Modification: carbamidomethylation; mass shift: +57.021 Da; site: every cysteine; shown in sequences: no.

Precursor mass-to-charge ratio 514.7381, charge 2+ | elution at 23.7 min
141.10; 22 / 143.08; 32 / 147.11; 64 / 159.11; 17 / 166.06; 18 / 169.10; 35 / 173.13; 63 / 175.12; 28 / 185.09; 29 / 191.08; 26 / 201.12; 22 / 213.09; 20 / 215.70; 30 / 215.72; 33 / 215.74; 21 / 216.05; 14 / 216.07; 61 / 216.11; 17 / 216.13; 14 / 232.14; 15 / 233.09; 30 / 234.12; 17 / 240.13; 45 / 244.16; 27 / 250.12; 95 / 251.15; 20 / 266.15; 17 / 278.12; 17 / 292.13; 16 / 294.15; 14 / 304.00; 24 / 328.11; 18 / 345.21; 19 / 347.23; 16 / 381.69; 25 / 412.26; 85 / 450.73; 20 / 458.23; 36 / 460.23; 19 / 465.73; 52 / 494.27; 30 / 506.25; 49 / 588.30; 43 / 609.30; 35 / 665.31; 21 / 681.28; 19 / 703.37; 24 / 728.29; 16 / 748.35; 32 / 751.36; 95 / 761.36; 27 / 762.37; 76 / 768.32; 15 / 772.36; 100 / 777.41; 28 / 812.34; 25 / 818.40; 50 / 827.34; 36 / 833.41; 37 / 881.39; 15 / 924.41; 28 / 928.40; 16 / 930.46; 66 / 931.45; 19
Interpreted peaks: 147.11 [y1] | 244.16 [y2] | 250.12 [a2] | 278.12 [b2] | 345.21 [y3] | 460.23 [y4] | 588.30 [y5] | 751.36 [y6]
Peptide call: NYYQDTPK
Estimated probability: 99%
Next best: none
Mods: none
Monoisotopic mass: 1027.4611 Da
Error: +0.6 ppm
Share of listed intensity explained: 18%
Cleavages seen: 6 of 7
Protein: Nucleolar protein 16 (NOP16, Q5E996)
Location: 139-146
Species: Bos taurus
Observed mass: 1027.462 Da
Residues whose order the peaks leave open: N1-Y2

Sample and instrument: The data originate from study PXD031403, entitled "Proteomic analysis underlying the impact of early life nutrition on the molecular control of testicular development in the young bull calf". Sample species: Bos taurus. Holstein bull calves were fed a high or moderate plane of nutrition for the first 12 weeks of life. Testes parenchyma proteomes were compared to see how early life nutrition affects testicular development. The sample was digested using trypsin. Mass spectrometer Q Exactive, fragmentation HCD.